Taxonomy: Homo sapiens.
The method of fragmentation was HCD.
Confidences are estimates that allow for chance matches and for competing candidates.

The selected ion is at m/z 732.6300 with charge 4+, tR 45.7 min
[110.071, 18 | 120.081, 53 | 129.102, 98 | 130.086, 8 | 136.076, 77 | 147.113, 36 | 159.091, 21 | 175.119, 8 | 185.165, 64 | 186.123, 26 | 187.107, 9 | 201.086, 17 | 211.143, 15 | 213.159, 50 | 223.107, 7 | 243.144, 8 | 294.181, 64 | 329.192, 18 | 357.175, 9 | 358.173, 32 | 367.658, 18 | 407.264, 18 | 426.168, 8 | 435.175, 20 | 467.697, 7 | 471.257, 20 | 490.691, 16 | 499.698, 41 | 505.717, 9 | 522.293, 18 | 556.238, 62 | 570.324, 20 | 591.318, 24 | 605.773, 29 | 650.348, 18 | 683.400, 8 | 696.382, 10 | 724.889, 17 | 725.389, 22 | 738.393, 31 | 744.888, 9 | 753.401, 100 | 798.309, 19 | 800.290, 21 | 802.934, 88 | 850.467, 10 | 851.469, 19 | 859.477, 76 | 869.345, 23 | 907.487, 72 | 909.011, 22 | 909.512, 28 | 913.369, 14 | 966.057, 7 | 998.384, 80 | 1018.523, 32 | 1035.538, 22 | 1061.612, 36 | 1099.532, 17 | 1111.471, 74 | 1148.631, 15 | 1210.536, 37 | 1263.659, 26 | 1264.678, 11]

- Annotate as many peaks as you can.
  - 147.113: y(1)
- 294.181: y(2)
- 407.264: y(3)
- 522.293: y(4)
- 650.348: y(5)
- 850.467: y(7)
- 907.487: y(8)
- 1035.538: y(9)
- 1148.631: y(10)
- 1263.659: y(11)
- 696.382: y(12)^2
- 724.889: y(13)^2
- 753.401: y(14)^2
- 802.934: y(15)^2
- 859.477: y(16)^2
- 909.011: y(17)^2
- 798.309: b(7)
- 869.345: b(8)
- 435.175: b(8)^2
- 998.384: b(9)
- 499.698: b(9)^2
- 1111.471: b(10)
- 556.238: b(10)^2
- 1210.536: b(11)
- 605.773: b(11)^2
- 129.102: y(1)-H2O
- 130.086: y(1)-NH3
- 1018.523: y(9)-NH3
- 744.888: y(14)-NH3^2
- 426.168: b(8)-H2O^2
- 490.691: b(9)-H2O^2
- 185.165: int. LV-CO
- 186.123: int. GK
- 201.086: int. AE
- 213.159: int. LV
- 243.144: int. GGK
- 357.175: int. DIQ
- 358.173: int. GGKD
- 110.071: imm H
- 120.081: imm F
- 725.389: y(13)^2+i
- 909.512: y(17)^2+i

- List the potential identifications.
  TPHAEDM[Oxidation]AELVIVGGKDIQGSLQDIFK
Estimated confidence: 90%